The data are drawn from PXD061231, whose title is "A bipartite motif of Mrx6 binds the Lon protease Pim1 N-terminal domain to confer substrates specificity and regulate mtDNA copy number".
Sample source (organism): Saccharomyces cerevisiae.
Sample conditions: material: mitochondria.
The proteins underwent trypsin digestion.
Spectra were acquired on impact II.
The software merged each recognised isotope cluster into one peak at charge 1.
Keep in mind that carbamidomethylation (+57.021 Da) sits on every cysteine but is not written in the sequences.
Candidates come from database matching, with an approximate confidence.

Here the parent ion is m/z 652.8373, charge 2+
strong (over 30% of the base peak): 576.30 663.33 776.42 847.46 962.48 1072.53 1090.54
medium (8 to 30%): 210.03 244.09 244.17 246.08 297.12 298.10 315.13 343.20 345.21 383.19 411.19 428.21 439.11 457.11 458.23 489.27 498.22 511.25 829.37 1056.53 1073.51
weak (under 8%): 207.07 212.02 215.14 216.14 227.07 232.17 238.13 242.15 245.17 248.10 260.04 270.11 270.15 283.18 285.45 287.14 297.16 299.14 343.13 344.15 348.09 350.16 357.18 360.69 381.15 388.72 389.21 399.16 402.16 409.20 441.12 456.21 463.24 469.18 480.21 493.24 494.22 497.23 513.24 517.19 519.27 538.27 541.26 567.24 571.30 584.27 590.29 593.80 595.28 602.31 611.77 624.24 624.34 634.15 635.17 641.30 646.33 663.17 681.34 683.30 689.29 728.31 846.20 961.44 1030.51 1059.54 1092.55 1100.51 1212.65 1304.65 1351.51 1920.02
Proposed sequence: TIQDALSSGSTPK (confidence 0.99)
Modified residues: none
Calculated monoisotopic mass: 1303.6620 Da
Precursor mass error: -1.5 ppm
Source protein: Small ribosomal subunit protein uS17m (MRPS17, Q03246)
Organism: Saccharomyces cerevisiae
Residues the ladder does not order: G9-S10, P12-K13
Annotation: 242.15 -> int. IQ, 244.09 -> int. QD, 244.17 -> y2+, 343.20 -> b3+, 345.21 -> y3+, 357.18 -> int. IQD, 388.72 -> y8++, 428.21 -> int. IQDA, 458.23 -> b4+, 489.27 -> y5+, 511.25 -> b5-H2O+, 576.30 -> y6+, 593.80 -> y12-NH3++, 602.31 -> y12++, 624.34 -> b6-H2O+, 663.33 -> y7+, 776.42 -> y8+, 847.46 -> y9+, 962.48 -> y10+, 1072.53 -> y11-H2O+, 1073.51 -> y11-NH3+, 1090.54 -> y11+